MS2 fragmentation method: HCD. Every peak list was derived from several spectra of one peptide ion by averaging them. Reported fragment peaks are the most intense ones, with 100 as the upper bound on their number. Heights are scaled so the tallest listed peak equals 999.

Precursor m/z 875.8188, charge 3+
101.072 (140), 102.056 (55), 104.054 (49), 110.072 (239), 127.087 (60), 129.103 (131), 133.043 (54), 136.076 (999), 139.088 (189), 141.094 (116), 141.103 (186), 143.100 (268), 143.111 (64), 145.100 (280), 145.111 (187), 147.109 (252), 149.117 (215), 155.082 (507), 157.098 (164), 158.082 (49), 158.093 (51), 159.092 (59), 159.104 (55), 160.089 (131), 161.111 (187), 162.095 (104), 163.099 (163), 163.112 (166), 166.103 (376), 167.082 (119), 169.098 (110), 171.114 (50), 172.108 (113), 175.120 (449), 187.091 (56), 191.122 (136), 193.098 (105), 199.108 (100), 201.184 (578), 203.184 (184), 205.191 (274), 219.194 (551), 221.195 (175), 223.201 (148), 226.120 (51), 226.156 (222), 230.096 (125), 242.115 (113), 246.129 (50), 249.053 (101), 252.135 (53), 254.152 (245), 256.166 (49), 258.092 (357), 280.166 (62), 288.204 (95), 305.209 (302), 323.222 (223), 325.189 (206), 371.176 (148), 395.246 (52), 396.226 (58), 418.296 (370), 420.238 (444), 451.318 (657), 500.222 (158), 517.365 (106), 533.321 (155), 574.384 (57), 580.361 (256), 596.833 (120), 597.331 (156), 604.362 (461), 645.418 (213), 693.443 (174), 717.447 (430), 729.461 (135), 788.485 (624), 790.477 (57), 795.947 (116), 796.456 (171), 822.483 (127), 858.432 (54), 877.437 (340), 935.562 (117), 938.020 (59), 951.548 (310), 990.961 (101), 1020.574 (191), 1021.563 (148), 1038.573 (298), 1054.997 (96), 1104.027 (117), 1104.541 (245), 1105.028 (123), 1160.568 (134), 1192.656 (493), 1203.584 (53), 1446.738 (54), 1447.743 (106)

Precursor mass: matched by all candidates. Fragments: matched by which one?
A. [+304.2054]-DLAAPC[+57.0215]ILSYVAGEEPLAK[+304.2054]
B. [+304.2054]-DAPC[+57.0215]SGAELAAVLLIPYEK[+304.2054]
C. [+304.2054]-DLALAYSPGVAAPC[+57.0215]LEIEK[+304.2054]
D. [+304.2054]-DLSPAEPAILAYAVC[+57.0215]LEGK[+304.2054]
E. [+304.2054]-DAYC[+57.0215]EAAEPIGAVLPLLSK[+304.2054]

Candidate C.

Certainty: very strong
Interpreted peaks: [(102.06, "E immonium"), (133.04, "C(cam) immonium"), (136.08, "Y immonium"), (226.16, "y1^2+"), (242.12, "internal SPG"), (254.15, "internal PGV"), (256.17, "internal ALA"), (305.21, "cleaved tag"), (325.19, "internal PGVA"), (371.18, "internal PC[+57.0215]L"), (396.23, "internal PGVAA"), (420.24, "b1"), (451.32, "y1"), (500.22, "internal PC[+57.0215]LE"), (533.32, "b2"), (580.36, "y2"), (596.83, "y7^2+"), (597.33, "y7^2+ M+1"), (604.36, "b3"), (693.44, "y3"), (717.45, "b4"), (788.49, "b5"), (822.48, "y4"), (935.56, "y5"), (951.55, "b6"), (1020.57, "b7-18"), (1021.56, "b7-18 M+1"), (1038.57, "b7"), (1192.66, "b9")]